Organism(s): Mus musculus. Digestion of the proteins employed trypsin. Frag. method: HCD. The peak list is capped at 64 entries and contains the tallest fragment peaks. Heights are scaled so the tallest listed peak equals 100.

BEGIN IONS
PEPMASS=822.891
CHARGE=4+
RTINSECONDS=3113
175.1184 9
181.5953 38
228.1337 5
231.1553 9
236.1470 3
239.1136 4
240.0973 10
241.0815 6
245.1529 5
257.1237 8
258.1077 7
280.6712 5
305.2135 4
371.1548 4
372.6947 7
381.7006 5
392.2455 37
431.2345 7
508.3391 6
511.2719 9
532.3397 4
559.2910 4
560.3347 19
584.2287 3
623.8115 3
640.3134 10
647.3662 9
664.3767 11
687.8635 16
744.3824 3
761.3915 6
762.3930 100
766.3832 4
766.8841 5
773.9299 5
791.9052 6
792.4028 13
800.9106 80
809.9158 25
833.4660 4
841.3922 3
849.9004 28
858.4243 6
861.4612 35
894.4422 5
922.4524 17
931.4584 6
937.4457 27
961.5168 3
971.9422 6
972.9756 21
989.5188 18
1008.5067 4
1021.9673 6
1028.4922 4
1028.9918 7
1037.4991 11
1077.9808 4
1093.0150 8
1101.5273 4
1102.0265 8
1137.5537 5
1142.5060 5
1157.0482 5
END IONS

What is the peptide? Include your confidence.
(tmtpro)-SPASDVQQETGADPEVRLS(ph)PAEEAHQR
Probability: 0.99

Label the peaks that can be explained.
175.1184 -> y1, 228.1337 -> int VQ, 240.0973 -> int QE-H2O, 257.1237 -> y6³⁺, 258.1077 -> int QE, 305.2135 -> tag ion, 371.1548 -> int PASD, 392.2455 -> b1, 511.2719 -> y4, 532.3397 -> a3, 560.3347 -> b3, 640.3134 -> y5, 647.3662 -> b4, 687.8635 -> y12-H3PO4²⁺, 744.3824 -> b5-H2O, 762.3930 -> b5, 800.9106 -> y14-H3PO4²⁺, 833.4660 -> a6, 841.3922 -> y14-NH3²⁺, 849.9004 -> y14²⁺, 858.4243 -> y15-H3PO4²⁺, 861.4612 -> b6, 922.4524 -> y17-H3PO4²⁺, 937.4457 -> y8, 972.9756 -> y18-H3PO4²⁺, 989.5188 -> b7, 1021.9673 -> y18²⁺, 1037.4991 -> y19-H3PO4²⁺, 1077.9808 -> y19-NH3²⁺, 1101.5273 -> y20-H3PO4²⁺, 1102.0265 -> y20-H3PO4²⁺ M+1